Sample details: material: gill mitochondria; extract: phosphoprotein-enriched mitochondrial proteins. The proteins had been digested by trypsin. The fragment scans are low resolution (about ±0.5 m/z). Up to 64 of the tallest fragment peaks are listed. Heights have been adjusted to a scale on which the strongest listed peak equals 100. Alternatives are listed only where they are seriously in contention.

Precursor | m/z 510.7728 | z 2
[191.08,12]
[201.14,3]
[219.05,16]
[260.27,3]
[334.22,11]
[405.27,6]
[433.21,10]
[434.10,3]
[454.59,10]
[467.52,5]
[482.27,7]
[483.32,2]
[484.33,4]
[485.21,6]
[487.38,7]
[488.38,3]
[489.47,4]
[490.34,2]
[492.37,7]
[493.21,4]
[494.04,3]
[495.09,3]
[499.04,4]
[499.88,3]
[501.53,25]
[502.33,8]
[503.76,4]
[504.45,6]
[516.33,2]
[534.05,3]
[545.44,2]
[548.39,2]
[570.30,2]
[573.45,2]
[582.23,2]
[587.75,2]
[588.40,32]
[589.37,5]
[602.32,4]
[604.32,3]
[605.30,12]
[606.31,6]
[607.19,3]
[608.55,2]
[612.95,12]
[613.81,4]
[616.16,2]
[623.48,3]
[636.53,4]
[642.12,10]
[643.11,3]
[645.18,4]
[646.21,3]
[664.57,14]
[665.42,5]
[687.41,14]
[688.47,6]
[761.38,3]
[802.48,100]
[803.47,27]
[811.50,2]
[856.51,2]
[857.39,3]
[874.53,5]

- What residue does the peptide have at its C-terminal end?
  K, that is, lysine.

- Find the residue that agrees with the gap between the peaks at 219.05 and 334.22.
  The gap amounts to 115.17; the matching residue is aspartate (D) at residue mass 115.03.

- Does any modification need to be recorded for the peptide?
  None to report.

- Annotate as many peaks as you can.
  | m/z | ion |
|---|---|
| 260.27 | y2 |
| 487.38 | y4 |
| 588.40 | y5 |
| 687.41 | y6 |
| 802.48 | y7 |
| 219.05 | b2 |
| 334.22 | b3 |
| 433.21 | b4 |
| 761.38 | b7 |
| 874.53 | b8 |
| 201.14 | b2-H2O |
| 516.33 | b5-H2O |
| 856.51 | b8-H2O |
| 857.39 | b8-NH3 |
| 191.08 | a2 |
| 434.10 | b4 13C |
| 589.37 | y5 13C |
| 688.47 | y6 13C |
| 803.47 | y7 13C |

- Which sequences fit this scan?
  SMDVTNILK
Confidence: firm